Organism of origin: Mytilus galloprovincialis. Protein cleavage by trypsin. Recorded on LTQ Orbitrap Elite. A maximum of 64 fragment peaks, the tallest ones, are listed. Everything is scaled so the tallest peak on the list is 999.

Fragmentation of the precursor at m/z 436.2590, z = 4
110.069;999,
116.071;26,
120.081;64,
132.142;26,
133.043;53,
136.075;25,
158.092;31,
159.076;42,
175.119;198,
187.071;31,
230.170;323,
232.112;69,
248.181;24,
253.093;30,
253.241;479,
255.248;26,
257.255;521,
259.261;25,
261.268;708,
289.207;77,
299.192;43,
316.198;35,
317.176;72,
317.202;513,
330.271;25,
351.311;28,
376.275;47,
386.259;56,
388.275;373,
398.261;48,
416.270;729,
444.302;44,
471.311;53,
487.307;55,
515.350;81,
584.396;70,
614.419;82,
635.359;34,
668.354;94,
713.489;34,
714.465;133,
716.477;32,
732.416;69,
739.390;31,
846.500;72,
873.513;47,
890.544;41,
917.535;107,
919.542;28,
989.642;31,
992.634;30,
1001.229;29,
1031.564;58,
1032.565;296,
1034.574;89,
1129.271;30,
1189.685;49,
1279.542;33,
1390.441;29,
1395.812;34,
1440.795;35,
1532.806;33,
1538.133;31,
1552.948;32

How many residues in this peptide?
Peptide length = 11 residues.

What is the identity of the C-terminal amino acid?
Arginine (R)

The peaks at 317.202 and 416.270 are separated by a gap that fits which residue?
It works out to 99.068, which fits valine (V) (residue mass 99.068).

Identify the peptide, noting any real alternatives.
(+229.16)-SVHDALC(+57.02)VVK(+229.16)R [secure]

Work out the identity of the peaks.
110.07 is imm. H | 133.04 is imm. C(cam) | 158.09 is y1-NH3 | 159.08 is internal DA-CO | 175.12 is y1 | 187.07 is internal DA | 230.17 is tag ion | 253.09 is internal HD | 289.21 is a1 | 317.20 is b1 | 388.28 is a2 | 398.26 is b2-H2O | 416.27 is b2 | 515.35 is y2-NH3 | 614.42 is y3-NH3 | 668.35 is b4 | 713.49 is y4-NH3 | 739.39 is b5 | 873.51 is y5-NH3 | 890.54 is y5 | 1189.69 is y8

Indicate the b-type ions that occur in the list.
b1, b2, b4 and b5.

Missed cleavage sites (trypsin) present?
1, after K10.

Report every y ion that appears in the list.
y1, y5 and y8.